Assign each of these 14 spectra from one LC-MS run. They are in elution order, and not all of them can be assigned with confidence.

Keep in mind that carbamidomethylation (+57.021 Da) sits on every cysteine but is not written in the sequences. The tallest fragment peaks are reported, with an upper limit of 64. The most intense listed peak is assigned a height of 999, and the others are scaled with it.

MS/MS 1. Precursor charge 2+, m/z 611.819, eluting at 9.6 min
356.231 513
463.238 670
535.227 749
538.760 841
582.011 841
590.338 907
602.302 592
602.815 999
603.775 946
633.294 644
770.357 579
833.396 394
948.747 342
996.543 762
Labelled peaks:
* 633.29 = y5
* 770.36 = y6 +H
* 356.23 = b3 +NIK
* 590.34 = b5 +PH
* 538.76 = b9^2
* 602.82 = p-H2O^2
* 535.23 = internal-PHGNE
Putative peptide: NIKPHGNEWK (0.90)
Bonds covered: 4 of 9
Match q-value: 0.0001
Residues whose order the peaks leave open: N1-K3, G6-W9

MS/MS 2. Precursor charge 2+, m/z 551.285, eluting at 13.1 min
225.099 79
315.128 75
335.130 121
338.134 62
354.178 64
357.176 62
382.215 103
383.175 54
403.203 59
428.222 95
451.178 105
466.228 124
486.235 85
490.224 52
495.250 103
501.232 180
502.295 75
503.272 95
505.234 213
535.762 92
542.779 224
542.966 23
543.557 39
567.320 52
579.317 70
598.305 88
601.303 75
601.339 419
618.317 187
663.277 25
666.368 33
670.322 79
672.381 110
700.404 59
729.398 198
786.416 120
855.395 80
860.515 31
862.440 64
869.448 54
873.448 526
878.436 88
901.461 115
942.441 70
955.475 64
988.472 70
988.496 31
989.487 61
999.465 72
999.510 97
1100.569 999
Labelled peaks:
* 403.20 = y3 +NNR
* 601.34 = y5 +VV
* 672.38 = y6 +A
* 729.40 = y7 +G
* 786.42 = y8 +G
* 873.45 = y9 +S
* 988.47 = y10 +D
* 501.23 = b6
* 428.22 = y9-H2O^2
* 486.24 = y10-NH3^2
* 542.78 = p-NH3^2
Putative peptide: LDSGGAVVNNR (0.99)
Bonds covered: 7 of 10
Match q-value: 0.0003
Residues whose order the peaks leave open: N9-R11

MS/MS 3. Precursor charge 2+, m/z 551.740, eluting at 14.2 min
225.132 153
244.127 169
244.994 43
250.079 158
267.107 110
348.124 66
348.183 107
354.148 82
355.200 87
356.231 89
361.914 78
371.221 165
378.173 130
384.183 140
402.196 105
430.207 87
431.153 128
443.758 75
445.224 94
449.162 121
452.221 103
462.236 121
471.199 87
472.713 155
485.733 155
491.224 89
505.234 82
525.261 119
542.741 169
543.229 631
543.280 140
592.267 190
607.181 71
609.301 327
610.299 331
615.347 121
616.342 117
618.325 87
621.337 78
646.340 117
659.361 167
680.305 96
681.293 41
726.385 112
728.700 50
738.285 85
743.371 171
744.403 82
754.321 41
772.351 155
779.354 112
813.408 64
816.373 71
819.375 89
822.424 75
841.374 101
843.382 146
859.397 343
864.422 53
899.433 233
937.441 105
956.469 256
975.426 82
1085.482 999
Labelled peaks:
* 348.18 = y3 +NSK
* 462.24 = y4 +N
* 609.30 = y5 +F
* 772.35 = y6 +Y
* 859.40 = y7 +S
* 430.21 = y7^2
* 592.27 = y5-NH3
* 378.17 = y6-NH3^2
* 841.37 = y7-H2O
* 738.29 = b6-NH3
* 542.74 = p-H2O^2
* 543.23 = p-NH3^2
Putative peptide: QDSYFNNSK (0.99)
Bonds covered: 5 of 8
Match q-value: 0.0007
Residues whose order the peaks leave open: Q1-D2, N7-K9

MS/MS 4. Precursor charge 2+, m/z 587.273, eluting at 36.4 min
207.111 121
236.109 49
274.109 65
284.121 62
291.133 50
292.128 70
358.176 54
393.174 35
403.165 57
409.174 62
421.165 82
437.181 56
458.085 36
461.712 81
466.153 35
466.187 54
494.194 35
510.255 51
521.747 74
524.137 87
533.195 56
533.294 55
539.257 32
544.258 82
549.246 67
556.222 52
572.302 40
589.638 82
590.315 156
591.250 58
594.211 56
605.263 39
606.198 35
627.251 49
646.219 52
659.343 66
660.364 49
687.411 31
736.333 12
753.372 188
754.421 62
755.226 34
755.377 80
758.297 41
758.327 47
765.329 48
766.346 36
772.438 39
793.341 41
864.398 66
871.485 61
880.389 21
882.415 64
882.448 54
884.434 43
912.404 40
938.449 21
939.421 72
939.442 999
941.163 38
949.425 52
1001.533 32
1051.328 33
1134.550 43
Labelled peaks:
* 590.32 = y5
* 753.37 = y6 +Y
* 882.42 = y7 +E
* 939.44 = y8 +G
* 292.13 = b3 +SFG
* 421.17 = b4 +E
* 572.30 = y5-H2O
* 864.40 = y7-H2O
* 461.71 = y8-NH3^2
* 403.17 = b4-H2O
* 207.11 = a2
* 393.17 = a4
Putative peptide: SFGEYSNELK (0.90)
Bonds covered: 4 of 9
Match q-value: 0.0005
Residues whose order the peaks leave open: S1-F2, S6-K10

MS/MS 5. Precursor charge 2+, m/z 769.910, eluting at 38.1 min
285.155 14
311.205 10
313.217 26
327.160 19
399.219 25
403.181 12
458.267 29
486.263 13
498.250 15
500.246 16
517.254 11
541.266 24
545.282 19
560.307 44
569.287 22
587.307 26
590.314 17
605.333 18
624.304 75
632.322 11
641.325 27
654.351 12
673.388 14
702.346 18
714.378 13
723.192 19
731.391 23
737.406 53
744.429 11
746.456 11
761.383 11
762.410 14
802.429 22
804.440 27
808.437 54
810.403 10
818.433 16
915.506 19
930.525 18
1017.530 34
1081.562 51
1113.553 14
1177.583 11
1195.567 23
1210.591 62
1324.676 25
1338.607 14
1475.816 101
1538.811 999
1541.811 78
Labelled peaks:
* 624.30 = y6
* 808.44 = y8 +AI
* 1081.56 = y11 +SSV
* 1210.59 = y12 +E
* 458.27 = b4
* 632.32 = b6 +SS
* 731.39 = b7 +V
* 802.43 = b8 +A
* 915.51 = b9 +I
* 673.39 = y7-CH4SO
* 744.43 = y8-CH4SO
* 930.53 = y10-CH4SO
* 311.21 = b3-H2O
* 714.38 = b7-NH3
* 761.38 = p-NH3^2
* 1538.81 = p
Putative peptide: SKLESSVAITTM[Oxidation]GAK (0.90)
Bonds covered: 6 of 14
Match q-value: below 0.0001
Residues whose order the peaks leave open: S1-L3, T10-K15

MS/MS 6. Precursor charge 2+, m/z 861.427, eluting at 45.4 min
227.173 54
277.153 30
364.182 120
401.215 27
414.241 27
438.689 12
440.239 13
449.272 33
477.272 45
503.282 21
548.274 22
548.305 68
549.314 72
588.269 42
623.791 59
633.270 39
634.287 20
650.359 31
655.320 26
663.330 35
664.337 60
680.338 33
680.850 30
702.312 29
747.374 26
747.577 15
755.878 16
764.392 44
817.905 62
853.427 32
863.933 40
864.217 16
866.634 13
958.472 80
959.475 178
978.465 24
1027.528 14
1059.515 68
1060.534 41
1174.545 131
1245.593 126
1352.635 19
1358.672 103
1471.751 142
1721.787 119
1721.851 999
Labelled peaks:
* 958.47 = y8
* 1059.52 = y9 +T
* 1174.55 = y10 +D
* 1245.59 = y11 +A
* 1358.67 = y12 +I
* 1471.75 = y13 +I
* 817.91 = y14^2 +Y
* 364.18 = b3 +SYI
* 477.27 = b4 +I
* 548.31 = b5 +A
* 663.33 = b6 +D
* 764.39 = b7 +T
* 449.27 = a4
* 1721.85 = p
Putative peptide: SYIIADTPGHVEYTR (0.99)
Bonds covered: 7 of 14
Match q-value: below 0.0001
Residues whose order the peaks leave open: P8-R15

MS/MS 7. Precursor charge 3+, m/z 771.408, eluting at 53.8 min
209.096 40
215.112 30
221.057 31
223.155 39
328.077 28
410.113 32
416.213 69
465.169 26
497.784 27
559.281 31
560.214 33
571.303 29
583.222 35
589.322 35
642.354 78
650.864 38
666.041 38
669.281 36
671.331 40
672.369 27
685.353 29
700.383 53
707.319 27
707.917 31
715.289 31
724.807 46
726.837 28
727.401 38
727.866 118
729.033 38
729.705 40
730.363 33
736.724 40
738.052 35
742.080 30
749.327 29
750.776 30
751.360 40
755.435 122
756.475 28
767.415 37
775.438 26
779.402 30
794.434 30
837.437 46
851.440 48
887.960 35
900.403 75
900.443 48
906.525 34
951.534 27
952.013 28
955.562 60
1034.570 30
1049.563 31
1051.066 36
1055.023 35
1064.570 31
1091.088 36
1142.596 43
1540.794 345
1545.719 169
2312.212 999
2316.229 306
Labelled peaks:
* 642.35 = y6
* 755.44 = y7 +I
* 955.56 = y9 +TV
* 906.53 = y17^2
* 1049.56 = y20^2 +NGD
* 900.40 = b9
* 779.40 = b15^2
* 669.28 = b7-NH3
* 2312.21 = p
Putative peptide: DVNGDGKVDLTDKTVIGNINPK (0.90)
Bonds covered: 6 of 21
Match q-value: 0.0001
Residues whose order the peaks leave open: D1-V2, N3-D5, G6-D9, L10-K13, T14-V15, G17-K22

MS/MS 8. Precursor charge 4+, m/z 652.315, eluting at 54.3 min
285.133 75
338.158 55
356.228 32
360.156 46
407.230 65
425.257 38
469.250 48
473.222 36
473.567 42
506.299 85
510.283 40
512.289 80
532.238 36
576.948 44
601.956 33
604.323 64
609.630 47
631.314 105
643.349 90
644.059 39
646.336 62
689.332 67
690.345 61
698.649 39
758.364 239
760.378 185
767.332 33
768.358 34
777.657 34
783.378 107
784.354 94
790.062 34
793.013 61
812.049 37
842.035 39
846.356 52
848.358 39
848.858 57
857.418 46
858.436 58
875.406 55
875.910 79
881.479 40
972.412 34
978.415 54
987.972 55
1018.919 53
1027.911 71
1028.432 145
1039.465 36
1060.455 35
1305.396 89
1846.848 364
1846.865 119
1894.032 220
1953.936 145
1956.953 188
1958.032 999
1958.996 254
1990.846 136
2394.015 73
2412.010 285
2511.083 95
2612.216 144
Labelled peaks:
* 425.26 = y3 +HIR
* 512.29 = y4 +S
* 758.36 = y6 +DM
* 1846.85 = y16
* 987.97 = y18^2 +GA
* 285.13 = b2 +HF
* 469.25 = b4 +AL
* 689.33 = b6 +YG
* 760.38 = b7 +A
* 857.42 = b8 +P
* 875.41 = b16^2
* 338.16 = b3-H2O
* 1039.47 = b19-NH3^2
* 875.91 = b16^2 iso1
Putative peptide: HFALYGAPEGGRDYNTVDMSHIR (0.90)
Bonds covered: 10 of 22
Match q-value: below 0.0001
Residues whose order the peaks leave open: H1-F2, A3-L4, E9-T16, D18-M19, H21-R23

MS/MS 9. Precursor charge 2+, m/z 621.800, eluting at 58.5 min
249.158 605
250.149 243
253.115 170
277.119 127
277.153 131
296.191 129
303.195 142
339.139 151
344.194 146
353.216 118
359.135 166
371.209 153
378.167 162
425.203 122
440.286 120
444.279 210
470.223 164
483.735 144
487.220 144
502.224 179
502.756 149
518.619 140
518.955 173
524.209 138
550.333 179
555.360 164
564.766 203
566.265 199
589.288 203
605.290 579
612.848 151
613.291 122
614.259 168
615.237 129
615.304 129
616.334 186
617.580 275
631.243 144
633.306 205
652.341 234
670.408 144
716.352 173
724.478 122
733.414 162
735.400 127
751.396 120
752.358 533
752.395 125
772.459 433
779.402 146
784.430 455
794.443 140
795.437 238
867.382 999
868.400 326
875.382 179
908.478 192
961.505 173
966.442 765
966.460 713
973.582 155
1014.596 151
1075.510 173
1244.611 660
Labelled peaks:
* 605.29 = y5
* 752.36 = y6 +F
* 867.38 = y7 +D
* 966.46 = y8 +V
* 483.74 = y8^2
* 277.15 = b2 +LY
* 344.19 = y3-NH3
* 249.16 = a2
* 613.29 = p-NH3^2
* 378.17 = internal-YVD
Putative peptide: LYVDFDESVR (0.90)
Bonds covered: 4 of 9
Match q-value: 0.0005
Residues whose order the peaks leave open: L1-Y2, D6-R10

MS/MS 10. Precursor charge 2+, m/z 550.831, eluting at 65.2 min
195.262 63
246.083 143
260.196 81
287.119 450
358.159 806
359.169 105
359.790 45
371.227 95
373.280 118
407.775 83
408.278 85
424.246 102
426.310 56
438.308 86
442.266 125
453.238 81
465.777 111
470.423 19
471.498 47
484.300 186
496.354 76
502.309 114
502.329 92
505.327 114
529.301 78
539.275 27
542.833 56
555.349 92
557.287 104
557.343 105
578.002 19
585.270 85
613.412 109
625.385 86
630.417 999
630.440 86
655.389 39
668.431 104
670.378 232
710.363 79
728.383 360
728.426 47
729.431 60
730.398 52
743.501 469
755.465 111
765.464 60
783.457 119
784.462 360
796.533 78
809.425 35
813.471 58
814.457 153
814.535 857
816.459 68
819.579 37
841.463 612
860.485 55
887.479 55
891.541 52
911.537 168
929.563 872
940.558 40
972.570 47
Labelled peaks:
* 260.20 = y2 +LK
* 373.28 = y3 +L
* 630.42 = y6 +ISG
* 743.50 = y7 +I
* 358.16 = b3 +EDL
* 728.38 = b7
* 841.46 = b8 +L
* 453.24 = b4-H2O
* 710.36 = b7-H2O
* 813.47 = a8
* 371.23 = internal-IISG
Putative peptide: EDLIISGLLK (0.75)

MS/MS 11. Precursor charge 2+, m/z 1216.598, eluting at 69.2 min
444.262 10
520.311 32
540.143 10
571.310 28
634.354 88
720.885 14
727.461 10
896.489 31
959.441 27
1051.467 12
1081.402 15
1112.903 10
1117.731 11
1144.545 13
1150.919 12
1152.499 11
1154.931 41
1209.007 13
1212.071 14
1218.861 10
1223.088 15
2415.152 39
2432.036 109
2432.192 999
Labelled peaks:
* 520.31 = y4
* 634.35 = y5 +N
* 896.49 = y7 +VY
* 571.31 = b6
* 2432.19 = p
Putative peptide: LGSEAISTYENGQSVVYNPLYK (0.60)

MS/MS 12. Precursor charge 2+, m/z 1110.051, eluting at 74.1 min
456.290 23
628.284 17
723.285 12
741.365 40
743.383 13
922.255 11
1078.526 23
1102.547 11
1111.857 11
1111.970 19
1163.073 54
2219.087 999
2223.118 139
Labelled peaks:
* 1078.53 = y11
* 628.28 = b6
* 741.37 = b7 +I
* 743.38 = b14^2
* 2219.09 = p
Putative peptide: SAFNAHIWTLGVTSLNDGGMK (0.60)

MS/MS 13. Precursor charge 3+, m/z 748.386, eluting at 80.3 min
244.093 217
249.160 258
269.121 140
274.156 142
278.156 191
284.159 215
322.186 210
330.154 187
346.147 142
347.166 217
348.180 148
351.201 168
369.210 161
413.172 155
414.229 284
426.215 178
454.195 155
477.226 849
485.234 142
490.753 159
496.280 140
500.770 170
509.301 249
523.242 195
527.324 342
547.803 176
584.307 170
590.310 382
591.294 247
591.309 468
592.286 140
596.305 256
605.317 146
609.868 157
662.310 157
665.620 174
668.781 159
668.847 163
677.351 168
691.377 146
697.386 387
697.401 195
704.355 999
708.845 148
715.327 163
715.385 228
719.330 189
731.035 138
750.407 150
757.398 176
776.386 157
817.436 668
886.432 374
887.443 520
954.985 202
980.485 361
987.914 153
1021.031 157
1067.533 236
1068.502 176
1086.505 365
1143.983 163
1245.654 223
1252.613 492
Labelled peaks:
* 477.23 = y4
* 590.31 = y5 +L
* 704.36 = y6 +N
* 817.44 = y7 +L
* 980.49 = y8 +Y
* 490.75 = y8^2
* 1067.53 = y9 +S
* 1252.61 = y12 +GGA
* 414.23 = b5
* 527.32 = b6 +I
* 715.39 = b8 +ST
* 509.30 = b6-H2O
* 697.39 = b8-H2O
* 1245.65 = b14-H2O
Putative peptide: SGGVLISTLYGGASYLNLMNGR (0.90)
Bonds covered: 10 of 21
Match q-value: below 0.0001
Residues whose order the peaks leave open: S1-L5, S7-T8, L9-Y10, G11-A13, M19-R22

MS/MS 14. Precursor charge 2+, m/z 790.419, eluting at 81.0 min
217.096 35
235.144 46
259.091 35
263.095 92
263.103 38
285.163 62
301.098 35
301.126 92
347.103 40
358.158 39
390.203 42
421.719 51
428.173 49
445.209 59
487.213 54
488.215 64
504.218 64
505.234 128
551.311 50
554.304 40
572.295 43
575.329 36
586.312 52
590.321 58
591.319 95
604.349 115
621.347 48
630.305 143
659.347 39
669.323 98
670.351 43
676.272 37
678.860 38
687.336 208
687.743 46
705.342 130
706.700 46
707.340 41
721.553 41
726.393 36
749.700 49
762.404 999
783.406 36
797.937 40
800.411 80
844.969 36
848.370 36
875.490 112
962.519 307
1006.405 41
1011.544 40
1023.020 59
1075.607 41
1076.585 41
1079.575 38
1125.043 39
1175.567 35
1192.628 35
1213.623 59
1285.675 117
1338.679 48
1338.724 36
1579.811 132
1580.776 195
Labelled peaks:
* 762.40 = y6
* 875.49 = y7 +I
* 962.52 = y8 +S
* 1075.61 = y9 +L
* 390.20 = b3 +EIF
* 505.23 = b4 +D
* 705.34 = b6 +LS
* 487.21 = b4-H2O
* 687.34 = b6-H2O
* 800.41 = b7-H2O
* 259.09 = internal-EE
* 263.10 = internal-FD
Putative peptide: EIFDLSIPFEEKI (0.90)
Bonds covered: 5 of 12
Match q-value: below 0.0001
Residues whose order the peaks leave open: E1-F3, P8-I13

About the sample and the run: The sample was sourced from Flavobacterium johnsoniae. The peptides result from digestion with trypsin. Mass spectrometer used: timsTOF Pro.